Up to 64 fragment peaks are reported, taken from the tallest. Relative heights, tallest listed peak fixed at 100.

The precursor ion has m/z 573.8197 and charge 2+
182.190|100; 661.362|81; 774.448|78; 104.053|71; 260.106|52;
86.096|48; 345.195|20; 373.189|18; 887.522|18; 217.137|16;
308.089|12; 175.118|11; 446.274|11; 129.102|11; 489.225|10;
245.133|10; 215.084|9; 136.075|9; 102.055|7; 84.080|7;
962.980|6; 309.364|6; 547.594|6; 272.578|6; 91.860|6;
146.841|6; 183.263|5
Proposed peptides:
* AGMIISQATVR (confidence 0.99)
PTMs: none
Elemental formula: C48H87N15O15S
Calculated monoisotopic mass: 1145.6227 Da
Mass error: +1.9 ppm
Explained intensity: 68%
Cleavages seen: 5 of 10
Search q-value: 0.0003
Neutral mass: 1145.625 Da
Residues whose order the peaks leave open: A1-M3, S6-Q7, A8-V10
Peak annotations: y6 at 661.362, y7 at 774.448, M immonium at 104.053, b3 at 260.106, L/I immonium at 86.096, a4 at 345.195, b4 at 373.189, y8 at 887.522, internal MI-28 at 217.137, y1 at 175.118, y4 at 446.274, internal MI at 245.133

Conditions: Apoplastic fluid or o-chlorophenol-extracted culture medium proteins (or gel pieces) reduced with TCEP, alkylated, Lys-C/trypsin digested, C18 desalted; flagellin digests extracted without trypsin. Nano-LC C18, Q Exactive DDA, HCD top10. Recorded for this sample: organism: Arabidopsis thaliana; strain: Columbia; material: native 2D gel piece of submerged culture medium; genotype: wild type; medium: B5 liquid medium with 1% sucrose; extract: in-gel Lys-C/trypsin digest. Proteins were digested with trypsin. For these measurements the instrument was Q Exactive and fragmentation was done by HCD.